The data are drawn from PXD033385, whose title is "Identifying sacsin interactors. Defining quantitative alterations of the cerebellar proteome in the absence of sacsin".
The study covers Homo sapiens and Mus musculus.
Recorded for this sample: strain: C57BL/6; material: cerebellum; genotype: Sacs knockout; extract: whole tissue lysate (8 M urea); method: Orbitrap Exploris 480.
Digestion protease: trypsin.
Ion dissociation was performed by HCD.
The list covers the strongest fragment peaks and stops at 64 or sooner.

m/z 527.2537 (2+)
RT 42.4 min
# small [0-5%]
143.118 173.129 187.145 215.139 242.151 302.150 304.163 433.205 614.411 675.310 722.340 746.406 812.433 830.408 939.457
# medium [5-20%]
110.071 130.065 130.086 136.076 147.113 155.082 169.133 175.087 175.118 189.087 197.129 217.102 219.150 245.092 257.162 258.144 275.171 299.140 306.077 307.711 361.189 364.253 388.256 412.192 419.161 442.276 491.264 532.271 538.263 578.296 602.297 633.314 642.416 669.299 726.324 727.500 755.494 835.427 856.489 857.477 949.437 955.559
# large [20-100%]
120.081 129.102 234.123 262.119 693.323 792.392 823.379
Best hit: NFVDSCLQK, probability 99%
Mods: none
Theoretical neutral mass: 1052.4961 Da
Explained intensity: 58%
Bonds covered: 8 of 8
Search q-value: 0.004
Observed mass: 1052.493 Da
Residues whose order the peaks leave open: none
Ions assigned: imm. F 120.081, y1-18 129.102, y1-17 130.086, y1 147.113, internal CL 217.102, a2 234.123, internal LQ 242.151, b2-17 245.092, y2-18 257.162, y2-17 258.144, b2 262.119, y2 275.171, internal DSC 306.077, b3 361.189, y3 388.256, internal DSCL 419.161, y4 491.264, y5 578.296, y6-18 675.310, y6 693.323, y7 792.392, y8 939.457